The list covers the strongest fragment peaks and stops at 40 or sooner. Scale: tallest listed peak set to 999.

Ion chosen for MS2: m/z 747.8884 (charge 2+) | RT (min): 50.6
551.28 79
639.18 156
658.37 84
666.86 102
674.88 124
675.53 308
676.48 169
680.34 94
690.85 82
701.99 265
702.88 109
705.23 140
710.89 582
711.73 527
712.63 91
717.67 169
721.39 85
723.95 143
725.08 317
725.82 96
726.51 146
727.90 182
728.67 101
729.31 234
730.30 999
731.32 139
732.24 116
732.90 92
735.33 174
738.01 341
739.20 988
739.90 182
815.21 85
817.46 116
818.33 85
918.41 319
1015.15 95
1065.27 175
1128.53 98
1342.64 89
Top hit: GGNNSFTHEALTLK[Label:13C(6)]
ID confidence: 0.99
Elemental formula: C58[13C]6H101N19O22
Calculated monoisotopic mass: 1493.7570 Da
Error: +3.5 ppm
Backbone bonds with an ion: 9 of 13
Protein match: Signal recognition particle receptor subunit alpha (Srpra, Q9DBG7)
Observed mass: 1493.762 Da
Residues the ladder does not order: N3-S5, T12-L13
Peak identities: {"739.20": "parent-H2O 2+", "918.41": "y8", "1065.27": "y9", "817.46": "y7", "1128.53": "b11", "1015.15": "b10", "680.34": "y6", "1342.64": "b13", "815.21": "b8", "690.85": "y12 2+", "551.28": "y5"}

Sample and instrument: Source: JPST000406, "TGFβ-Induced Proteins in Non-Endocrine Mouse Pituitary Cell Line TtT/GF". The sample material stems from Mus musculus. Experimental condition: strain: TtT/GF; material: cultured cells; silac mix: vehicle (light) and SB431542 TGFβ receptor I inhibitor (heavy); fraction: fraction 16. The digest was prepared with trypsin. Instrument used: LTQ Orbitrap. MS2 resolution: low (0.5 m/z tolerance).